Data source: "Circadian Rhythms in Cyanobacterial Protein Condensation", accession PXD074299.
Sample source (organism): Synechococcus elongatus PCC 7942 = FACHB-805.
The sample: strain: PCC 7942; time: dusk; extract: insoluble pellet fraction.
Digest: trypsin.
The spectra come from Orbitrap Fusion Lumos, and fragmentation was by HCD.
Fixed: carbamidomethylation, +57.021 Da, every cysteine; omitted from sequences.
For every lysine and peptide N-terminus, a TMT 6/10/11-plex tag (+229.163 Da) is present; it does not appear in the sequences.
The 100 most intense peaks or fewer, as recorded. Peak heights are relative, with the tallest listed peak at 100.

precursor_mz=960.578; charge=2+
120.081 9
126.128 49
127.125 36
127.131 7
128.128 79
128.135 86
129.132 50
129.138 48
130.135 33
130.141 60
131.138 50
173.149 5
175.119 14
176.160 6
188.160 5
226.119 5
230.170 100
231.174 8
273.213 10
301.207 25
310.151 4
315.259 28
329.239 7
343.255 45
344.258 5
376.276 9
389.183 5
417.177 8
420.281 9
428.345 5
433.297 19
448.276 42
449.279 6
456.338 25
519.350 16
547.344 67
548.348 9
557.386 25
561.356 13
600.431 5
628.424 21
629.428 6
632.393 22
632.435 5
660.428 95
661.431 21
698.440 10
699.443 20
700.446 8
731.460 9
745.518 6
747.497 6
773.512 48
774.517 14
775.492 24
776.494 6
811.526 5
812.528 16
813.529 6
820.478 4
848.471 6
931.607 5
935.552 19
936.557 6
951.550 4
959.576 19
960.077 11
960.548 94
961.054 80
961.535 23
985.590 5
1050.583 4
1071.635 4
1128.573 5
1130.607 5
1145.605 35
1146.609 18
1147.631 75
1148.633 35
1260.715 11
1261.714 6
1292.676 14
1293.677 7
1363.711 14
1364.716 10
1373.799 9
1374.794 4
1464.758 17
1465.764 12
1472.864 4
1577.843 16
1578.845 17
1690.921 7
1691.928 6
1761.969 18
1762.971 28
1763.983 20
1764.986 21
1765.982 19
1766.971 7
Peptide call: AFVLIPDGFVAQGK (0.90)
Modified residues: only the fixed ones
Bonds covered: 12 of 13
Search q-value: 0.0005
From protein: Threonine synthase (Synpcc7942_2612, Q31JX7)
Organism: Synechococcus elongatus
Stretches of unproven order: G8-F9
Peak labels:
m/z 120.081: imm F
m/z 126.128: reporter ion
m/z 127.125: reporter ion
m/z 127.131: reporter ion
m/z 128.128: reporter ion
m/z 128.135: reporter ion
m/z 129.132: reporter ion
m/z 129.138: reporter ion
m/z 130.135: reporter ion
m/z 130.141: reporter ion
m/z 131.138: reporter ion
m/z 230.170: tag ion
m/z 231.174: tag ion 13C
m/z 273.213: a(1)
m/z 301.207: b(1)
m/z 376.276: y(1)
m/z 417.177: internal PDGF
m/z 420.281: a(2)
m/z 433.297: y(2)
m/z 448.276: b(2)
m/z 449.279: b(2) 13C
m/z 519.350: a(3)
m/z 547.344: b(3)
m/z 548.348: b(3) 13C
m/z 561.356: y(3)
m/z 632.393: y(4)
m/z 632.435: a(4)
m/z 660.428: b(4)
m/z 661.431: b(4) 13C
m/z 731.460: y(5)
m/z 745.518: a(5)
m/z 773.512: b(5)
m/z 774.517: b(5) 13C
m/z 935.552: y(7)
m/z 936.557: y(7) 13C
m/z 985.590: b(7)
m/z 1050.583: y(8)
m/z 1130.607: y(9)-NH3
m/z 1147.631: y(9)
m/z 1148.633: y(9) 13C
m/z 1260.715: y(10)
m/z 1261.714: y(10) 13C
m/z 1373.799: y(11)
m/z 1374.794: y(11) 13C
m/z 1472.864: y(12)